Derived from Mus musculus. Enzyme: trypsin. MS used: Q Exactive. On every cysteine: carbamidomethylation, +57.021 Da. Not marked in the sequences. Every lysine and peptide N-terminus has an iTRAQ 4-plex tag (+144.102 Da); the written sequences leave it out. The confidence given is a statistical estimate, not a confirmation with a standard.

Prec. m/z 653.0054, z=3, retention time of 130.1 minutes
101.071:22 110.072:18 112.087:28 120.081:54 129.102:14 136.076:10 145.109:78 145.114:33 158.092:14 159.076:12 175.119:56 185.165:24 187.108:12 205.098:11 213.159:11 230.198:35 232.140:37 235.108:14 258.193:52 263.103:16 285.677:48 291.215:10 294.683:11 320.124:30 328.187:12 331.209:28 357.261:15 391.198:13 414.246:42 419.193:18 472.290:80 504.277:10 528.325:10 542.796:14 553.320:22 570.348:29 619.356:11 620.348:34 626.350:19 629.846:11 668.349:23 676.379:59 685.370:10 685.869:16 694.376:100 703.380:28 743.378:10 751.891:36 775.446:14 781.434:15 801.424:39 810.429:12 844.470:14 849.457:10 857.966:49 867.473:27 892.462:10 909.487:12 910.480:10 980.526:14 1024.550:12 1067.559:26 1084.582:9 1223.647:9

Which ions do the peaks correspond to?
y1	175.119
y2	232.140
y3	331.209
b1	258.193
b2	357.261
b3	472.290
b4	619.356
b5	676.379
b6	775.446
y1-NH3	158.092
y4-H3PO4	414.246
y5-H3PO4	570.348
y5-H3PO4^2+	285.677
y6-H3PO4	685.370
y10-H3PO4	1084.582
y10-H3PO4^2+	542.796
y13-H3PO4^2+	694.376
y14-H3PO4^2+	751.891
y15-H3PO4^2+	801.424
b7-H2O	844.470
a1	230.198
precursor-H3PO4^3+	620.348
internal SA	159.076
internal VS	187.108
internal FG	205.098
internal DF-CO	235.108
internal DF	263.103
internal DFG	320.124
internal FGVS	391.198
internal VDFG	419.193
imm Q	101.071
imm R-NH3	112.087
imm F	120.081
cleaved tag	145.109

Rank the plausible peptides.
LVDFGVSAQLDRT(ph)VGR (probable, 95%)

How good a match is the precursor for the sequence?
Referenced to the computed m/z of 653.0057, the error is -0.4 ppm.

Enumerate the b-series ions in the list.
b1, b2, b3, b4, b5 and b6.